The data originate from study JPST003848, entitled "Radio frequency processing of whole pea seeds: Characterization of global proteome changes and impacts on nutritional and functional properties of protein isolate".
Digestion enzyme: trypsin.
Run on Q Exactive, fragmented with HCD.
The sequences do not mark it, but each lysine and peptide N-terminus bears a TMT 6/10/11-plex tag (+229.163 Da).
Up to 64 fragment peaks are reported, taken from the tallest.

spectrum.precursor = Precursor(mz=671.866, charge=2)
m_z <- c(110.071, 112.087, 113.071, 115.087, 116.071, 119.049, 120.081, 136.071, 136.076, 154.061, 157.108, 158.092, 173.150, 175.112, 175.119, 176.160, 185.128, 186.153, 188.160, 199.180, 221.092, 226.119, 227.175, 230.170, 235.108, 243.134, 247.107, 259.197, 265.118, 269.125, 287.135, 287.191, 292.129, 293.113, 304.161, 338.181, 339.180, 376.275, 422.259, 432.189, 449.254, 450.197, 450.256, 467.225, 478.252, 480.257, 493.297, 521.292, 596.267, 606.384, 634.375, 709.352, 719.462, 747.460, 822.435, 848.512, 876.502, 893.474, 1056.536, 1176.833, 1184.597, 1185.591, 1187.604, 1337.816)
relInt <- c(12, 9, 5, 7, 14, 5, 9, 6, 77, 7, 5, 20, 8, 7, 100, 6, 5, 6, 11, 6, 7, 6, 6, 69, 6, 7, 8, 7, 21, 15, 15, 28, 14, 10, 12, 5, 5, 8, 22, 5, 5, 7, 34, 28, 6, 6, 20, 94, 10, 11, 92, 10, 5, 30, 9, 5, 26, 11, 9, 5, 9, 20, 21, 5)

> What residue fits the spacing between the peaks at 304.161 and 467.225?
It works out to 163.064, which fits tyrosine (Y) (residue mass 163.063).

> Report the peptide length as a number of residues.
Its length is 9 residues.

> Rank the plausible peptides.
GYALIEYER
ID confidence: firm, 99%

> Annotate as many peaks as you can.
{"175.119": "y1", "521.292": "b3", "634.375": "b4", "136.076": "Y immonium", "230.170": "whole tag", "450.256": "b2", "747.460": "b5", "287.191": "b1", "467.225": "y3", "876.502": "b6", "422.259": "a2", "265.118": "int(EY-CO)", "493.297": "a3", "158.092": "y1-NH3", "287.135": "y2-NH3", "304.161": "y2", "606.384": "a4", "893.474": "y7", "293.113": "int(EY)", "709.352": "y5", "596.267": "y4", "822.435": "y6", "1056.536": "y8", "112.087": "R-NH3 immonium", "243.134": "int(IE)", "450.197": "y3-NH3", "259.197": "a1", "235.108": "int(YA)", "227.175": "int(LI)", "199.180": "int(LI-CO)", "157.108": "y1-H2O", "719.462": "a5", "848.512": "a6", "185.128": "int(AL)"}

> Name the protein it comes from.
RNA-binding protein 8A (KIW84_025460, A0A9D4YJ97, Pisum sativum), residues 184 to 192.

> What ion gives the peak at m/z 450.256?
Ion b2 is the peak at m/z 450.256: the first 2 residues (GY), charge 1+.

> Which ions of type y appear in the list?
y1, y2, y3, y4, y5, y6, y7 and y8.